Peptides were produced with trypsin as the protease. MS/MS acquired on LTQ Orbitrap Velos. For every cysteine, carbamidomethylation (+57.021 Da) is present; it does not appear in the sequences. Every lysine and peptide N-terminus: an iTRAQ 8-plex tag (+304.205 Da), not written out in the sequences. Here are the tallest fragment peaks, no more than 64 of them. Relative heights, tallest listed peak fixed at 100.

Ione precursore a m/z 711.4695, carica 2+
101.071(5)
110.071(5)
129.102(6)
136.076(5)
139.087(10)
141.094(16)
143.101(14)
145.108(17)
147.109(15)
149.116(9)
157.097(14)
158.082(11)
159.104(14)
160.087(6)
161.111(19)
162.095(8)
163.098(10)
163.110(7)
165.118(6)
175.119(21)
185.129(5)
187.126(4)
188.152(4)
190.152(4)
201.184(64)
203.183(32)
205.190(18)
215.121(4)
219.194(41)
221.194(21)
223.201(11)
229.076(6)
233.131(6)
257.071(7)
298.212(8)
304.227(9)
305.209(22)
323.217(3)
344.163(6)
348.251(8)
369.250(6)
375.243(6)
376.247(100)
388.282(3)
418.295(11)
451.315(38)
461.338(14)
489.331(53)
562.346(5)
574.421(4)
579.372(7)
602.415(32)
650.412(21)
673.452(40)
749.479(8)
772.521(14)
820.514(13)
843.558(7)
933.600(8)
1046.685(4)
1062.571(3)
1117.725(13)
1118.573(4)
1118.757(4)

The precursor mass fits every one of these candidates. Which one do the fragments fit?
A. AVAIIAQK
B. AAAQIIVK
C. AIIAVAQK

Choose C, AIIAVAQK.

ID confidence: 99%
Identified fragments: Q immonium = 101.071; internal IA = 185.129; internal IIA = 298.212; tag ion = 305.209; a1 = 348.251; y4^2 = 375.243; b1 = 376.247; y1 = 451.315; a2 = 461.338; b2 = 489.331; y2-NH3 = 562.346; a3 = 574.421; y2 = 579.372; b3 = 602.415; y3 = 650.412; b4 = 673.452; y4 = 749.479; b5 = 772.521; y5 = 820.514; b6 = 843.558; y6 = 933.600; y7 = 1046.685